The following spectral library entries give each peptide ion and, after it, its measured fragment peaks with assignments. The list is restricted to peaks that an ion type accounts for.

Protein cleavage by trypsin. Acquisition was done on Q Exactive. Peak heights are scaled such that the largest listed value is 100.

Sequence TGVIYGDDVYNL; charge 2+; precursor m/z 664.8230
132.10	9	y1
136.08	100	imm Y
159.08	18	b2
228.14	7	y2-H2O
229.12	26	y2-NH3
230.15	5	a3
240.13	7	b3-H2O
246.14	14	y2
258.14	53	b3
288.08	11	int GDD
336.12	7	int YGD
371.23	11	b4
387.15	6	int GDDV
451.15	23	int YGDD
821.36	6	b8
Chance of being right: 99%

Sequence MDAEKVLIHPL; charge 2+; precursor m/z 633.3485
211.14	2	y2-H2O
219.08	7	a2
229.15	100	y2
247.07	26	b2
316.11	4	int DAE
318.11	16	b3
348.20	10	y3-H2O
364.23	11	int LIH
366.21	10	y3
428.25	3	int AEKV
447.15	7	b4
454.34	3	int KVLI
463.30	8	int VLIH
479.30	2	y4
575.25	3	b5
674.32	9	b6
691.45	4	y6
787.40	9	b7
819.55	2	y7
900.49	5	b8
1009.55	3	a9
1037.55	5	b9
Chance of being right: 99%